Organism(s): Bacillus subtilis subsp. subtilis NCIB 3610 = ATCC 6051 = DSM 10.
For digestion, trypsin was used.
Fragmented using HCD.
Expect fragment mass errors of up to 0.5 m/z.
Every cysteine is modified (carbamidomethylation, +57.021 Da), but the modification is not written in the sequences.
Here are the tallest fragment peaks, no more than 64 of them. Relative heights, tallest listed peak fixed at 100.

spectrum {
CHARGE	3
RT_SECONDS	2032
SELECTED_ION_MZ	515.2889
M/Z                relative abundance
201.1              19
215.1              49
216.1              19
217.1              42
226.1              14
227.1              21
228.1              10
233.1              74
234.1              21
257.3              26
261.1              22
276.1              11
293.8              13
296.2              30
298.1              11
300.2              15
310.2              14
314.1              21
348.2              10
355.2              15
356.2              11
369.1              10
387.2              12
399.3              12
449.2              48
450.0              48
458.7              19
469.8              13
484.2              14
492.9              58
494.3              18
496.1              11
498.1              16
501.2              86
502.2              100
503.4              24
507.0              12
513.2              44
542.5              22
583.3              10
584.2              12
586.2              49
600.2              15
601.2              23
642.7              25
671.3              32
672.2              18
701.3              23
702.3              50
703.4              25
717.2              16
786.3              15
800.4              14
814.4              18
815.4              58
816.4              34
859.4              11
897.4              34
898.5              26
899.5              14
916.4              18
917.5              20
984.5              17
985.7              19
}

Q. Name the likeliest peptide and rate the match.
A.
1) M[Oxidation]ISIVSPESAPIKR [very strong]

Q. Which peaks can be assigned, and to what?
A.
* 233.1 = a2
* 257.3 = y4++
* 261.1 = b2
* 348.2 = b3
* 449.2 = y8++
* 492.9 = y9++
* 513.2 = y4
* 542.5 = y10++
* 584.2 = y5
* 642.7 = y12++
* 671.3 = y6
* 672.2 = y6 13C
* 800.4 = y7
* 897.4 = y8
* 984.5 = y9

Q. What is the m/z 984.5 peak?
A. The peak at m/z 984.5 comes from y9, that is, the last 9 residues (SPESAPIKR), charge 1+.